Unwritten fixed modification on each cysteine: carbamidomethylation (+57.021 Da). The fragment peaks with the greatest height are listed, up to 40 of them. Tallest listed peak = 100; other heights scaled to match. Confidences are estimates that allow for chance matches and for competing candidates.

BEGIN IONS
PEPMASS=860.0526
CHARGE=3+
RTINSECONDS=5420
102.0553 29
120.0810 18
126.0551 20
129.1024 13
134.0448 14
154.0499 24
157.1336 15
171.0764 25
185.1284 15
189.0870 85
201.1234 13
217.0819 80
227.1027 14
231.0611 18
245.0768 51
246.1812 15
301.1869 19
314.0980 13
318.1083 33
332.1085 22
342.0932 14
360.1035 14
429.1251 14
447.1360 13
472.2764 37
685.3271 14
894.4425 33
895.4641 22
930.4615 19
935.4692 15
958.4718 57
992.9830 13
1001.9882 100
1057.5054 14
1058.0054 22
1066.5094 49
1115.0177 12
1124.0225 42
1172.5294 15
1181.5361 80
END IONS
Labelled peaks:
1001.9882: y18 2+
189.0870: a2
217.0819: b2
1181.5361: y21 2+
958.4718: y17 2+
245.0768: y2-H2O
1066.5094: y19 2+
1124.0225: y20 2+
894.4425: y15 2+
102.0553: imm. E
1058.0054: y19-NH3 2+
332.1085: b3
231.0611: internal-DD
157.1336: internal-IA-CO
1172.5294: y21-H2O 2+
185.1284: internal-IA
360.1035: internal-EDD
1057.5054: y19-H2O 2+
342.0932: internal-EDD-H2O
134.0448: y1
429.1251: b4-H2O
314.0980: b3-H2O
447.1360: b4
992.9830: y18-H2O 2+
1115.0177: y20-H2O 2+
Match: SEDDESGAGELTREELRQIAEED - high
Chemical formula: C102H164N30O48 | Monoisotopic mass: 2577.1314 Da | Error: +1.8 ppm | Cleavages seen: 7 of 22

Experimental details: The sample is from Homo sapiens. Conditions of this sample: material: T lymphocyte nuclei; extract: TiO2 phosphopeptide enrichment; silac mix: resting vs IL-2 stimulated 5 min. Ion dissociation was performed by HCD.